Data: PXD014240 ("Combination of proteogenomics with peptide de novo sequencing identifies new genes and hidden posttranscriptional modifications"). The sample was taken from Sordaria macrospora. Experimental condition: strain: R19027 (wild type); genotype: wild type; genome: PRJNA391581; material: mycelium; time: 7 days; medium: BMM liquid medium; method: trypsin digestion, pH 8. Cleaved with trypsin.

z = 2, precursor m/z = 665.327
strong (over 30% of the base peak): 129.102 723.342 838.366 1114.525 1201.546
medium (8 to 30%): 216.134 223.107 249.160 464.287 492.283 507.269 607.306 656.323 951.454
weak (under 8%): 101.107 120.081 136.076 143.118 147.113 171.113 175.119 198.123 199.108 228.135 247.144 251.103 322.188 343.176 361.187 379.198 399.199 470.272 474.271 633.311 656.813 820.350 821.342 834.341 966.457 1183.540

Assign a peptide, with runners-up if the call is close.
KSYIN[Deamidated]SEANFR
ID confidence: firm

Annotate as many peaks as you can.
101.107 a1, 120.081 F immonium, 136.076 Y immonium, 175.119 y1, 198.123 b2-H2O, 199.108 b2-NH3, 216.134 b2, 223.107 SY-CO internal, 251.103 SY internal, 322.188 y2, 361.187 b3-H2O, 379.198 b3, 464.287 a4, 474.271 b4-H2O, 492.283 b4, 507.269 y4, 607.306 b5, 656.323 precursor-H2O 2+, 656.813 precursor-NH3 2+, 723.342 y6, 820.350 y7-H2O, 821.342 y7-NH3, 838.366 y7, 951.454 y8, 1114.525 y9, 1183.540 y10-H2O, 1201.546 y10

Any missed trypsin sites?
The count is 1, after K1.

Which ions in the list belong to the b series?
b2, b3, b4 and b5.

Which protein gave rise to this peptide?
Transaldolase (SMACR_05032, A0A8S9A325), residues 277 to 287.